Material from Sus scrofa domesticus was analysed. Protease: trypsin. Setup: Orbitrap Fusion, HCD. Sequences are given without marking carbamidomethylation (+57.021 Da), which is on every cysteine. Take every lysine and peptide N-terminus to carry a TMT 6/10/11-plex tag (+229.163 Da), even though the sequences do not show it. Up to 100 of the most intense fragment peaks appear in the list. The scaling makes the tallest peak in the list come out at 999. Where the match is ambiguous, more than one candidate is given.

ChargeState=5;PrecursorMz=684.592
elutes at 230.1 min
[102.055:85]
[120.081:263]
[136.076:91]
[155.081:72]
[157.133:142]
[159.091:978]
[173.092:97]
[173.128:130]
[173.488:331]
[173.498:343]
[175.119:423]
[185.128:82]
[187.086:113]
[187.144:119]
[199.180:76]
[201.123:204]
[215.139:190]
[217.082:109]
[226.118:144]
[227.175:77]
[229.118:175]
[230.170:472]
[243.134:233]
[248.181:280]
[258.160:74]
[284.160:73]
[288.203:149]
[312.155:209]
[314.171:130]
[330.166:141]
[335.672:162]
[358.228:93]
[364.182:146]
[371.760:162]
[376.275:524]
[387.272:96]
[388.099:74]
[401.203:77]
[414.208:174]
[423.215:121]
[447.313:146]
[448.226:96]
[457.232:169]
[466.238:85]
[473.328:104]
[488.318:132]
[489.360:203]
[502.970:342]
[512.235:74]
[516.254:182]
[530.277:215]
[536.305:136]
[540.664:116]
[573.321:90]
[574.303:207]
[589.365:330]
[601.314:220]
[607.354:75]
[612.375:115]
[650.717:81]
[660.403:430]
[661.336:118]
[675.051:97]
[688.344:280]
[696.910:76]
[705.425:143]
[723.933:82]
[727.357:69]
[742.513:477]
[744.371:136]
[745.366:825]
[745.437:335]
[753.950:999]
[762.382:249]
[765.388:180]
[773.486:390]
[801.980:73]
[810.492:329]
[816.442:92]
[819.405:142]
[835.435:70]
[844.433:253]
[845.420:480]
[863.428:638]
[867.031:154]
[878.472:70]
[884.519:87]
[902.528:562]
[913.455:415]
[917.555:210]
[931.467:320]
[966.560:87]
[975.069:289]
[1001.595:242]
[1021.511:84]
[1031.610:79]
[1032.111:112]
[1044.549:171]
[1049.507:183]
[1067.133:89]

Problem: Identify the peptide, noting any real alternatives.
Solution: {"EGNASGVSLLEALDTILPPTRPTDKPLR": 0.99}

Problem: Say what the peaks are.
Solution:
y1 175.119
y2 288.203
y4 742.513
y4++ 371.760
y10++ 705.425
y11++ 753.950
y11+++ 502.970
y12++ 810.492
y12+++ 540.664
y13++ 867.031
y14++ 917.555
y15++ 975.069
y16++ 1031.610
y17++ 1067.133
b3 530.277
b4 601.314
b5 688.344
b6 745.366
b7 844.433
b8 931.467
b9 1044.549
y10-NH3++ 696.910
y11-NH3++ 745.437
y12-NH3++ 801.980
y15-NH3++ 966.560
b6-H2O 727.357
b8-H2O 913.455
a4 573.321
a7 816.442
int(LDT-H2O) 312.155
int(LEA) 314.171
int(LDT) 330.166
int(ALDT) 401.203
immonium E 102.055
whole tag 230.170
y16++ isotope 1032.111
Another precursor seems to contribute: QTDSTTWVELATTVIR, charge 3, m/z 684.04; its peaks: y3 387.272, y4 488.318, b3 574.303, y5 589.365, y6 660.403, b4 661.336, b5 762.382, y7 773.486, b6 863.428, y8 902.528, y9 1001.595, b7 1049.507